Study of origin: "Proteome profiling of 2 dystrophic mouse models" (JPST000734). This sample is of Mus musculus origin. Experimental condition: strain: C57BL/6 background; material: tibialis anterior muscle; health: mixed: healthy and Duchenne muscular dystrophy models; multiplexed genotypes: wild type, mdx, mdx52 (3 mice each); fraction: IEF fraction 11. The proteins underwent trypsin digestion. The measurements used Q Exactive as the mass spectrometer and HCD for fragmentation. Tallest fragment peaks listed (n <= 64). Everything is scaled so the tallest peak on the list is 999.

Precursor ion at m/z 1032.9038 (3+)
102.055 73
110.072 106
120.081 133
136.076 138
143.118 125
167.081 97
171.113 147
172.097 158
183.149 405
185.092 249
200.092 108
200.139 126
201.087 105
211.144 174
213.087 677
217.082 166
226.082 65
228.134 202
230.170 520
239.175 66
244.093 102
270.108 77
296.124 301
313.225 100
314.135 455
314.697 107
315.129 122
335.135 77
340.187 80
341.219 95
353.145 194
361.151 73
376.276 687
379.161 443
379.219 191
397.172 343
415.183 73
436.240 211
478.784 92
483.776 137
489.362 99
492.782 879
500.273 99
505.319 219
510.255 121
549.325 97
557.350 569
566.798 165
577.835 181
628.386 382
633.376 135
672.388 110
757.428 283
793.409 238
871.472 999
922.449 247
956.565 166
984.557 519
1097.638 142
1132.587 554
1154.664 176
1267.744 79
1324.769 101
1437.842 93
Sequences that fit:
1. (tmt)-VK(succ)AENIIGLGLPDTTIPIEC(cam)QEK(tmt) (0.90)
PTMs: a TMT 6/10/11-plex tag on the N-terminus, succinylation on K2, carbamidomethylation on C20 and a TMT 6/10/11-plex tag on K23; Elemental formula: C131[13C]8H232N30[15N]2O44S; Backbone bonds with an ion: 16 of 22; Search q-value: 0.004; From protein: Titin (Ttn, A2ASS6); Organism: Mus musculus; Measured neutral mass: 3095.690 Da; Stretches of unproven order: V1-K2, P12-I16, P17-I18
Peak assignments:
- 102.055: E immonium
- 143.118: int(IG-CO)
- 171.113: int(IG)
- 183.149: int(LP-CO)
- 185.092: int(PD-CO)
- 200.139: int(NI-CO)
- 201.087: int(AE)
- 211.144: int(LP)
- 213.087: int(PD)
- 217.082: int(DT)
- 226.082: int(EN-H2O)
- 228.134: int(NI)
- 230.170: whole tag
- 244.093: int(EN)
- 296.124: int(PDT-H2O)
- 314.135: int(PDT)
- 314.697: b3 2+
- 315.129: int(AEN)
- 340.187: int(PIE)
- 341.219: int(NII)
- 376.276: y1
- 379.219: b4 2+
- 415.183: int(PDTT)
- 436.240: b5 2+
- 483.776: b6-H2O 2+
- 492.782: b6 2+
- 505.319: y2
- 549.325: b7 2+
- 557.350: b2
- 566.798: y7 2+
- 577.835: b8 2+
- 628.386: b3
- 633.376: y3
- 757.428: b4
- 793.409: y4
- 871.472: b5
- 922.449: y5
- 956.565: a6
- 984.557: b6
- 1097.638: b7
- 1132.587: y7
- 1154.664: b8
- 1267.744: b9
- 1324.769: b10
- 1437.842: b11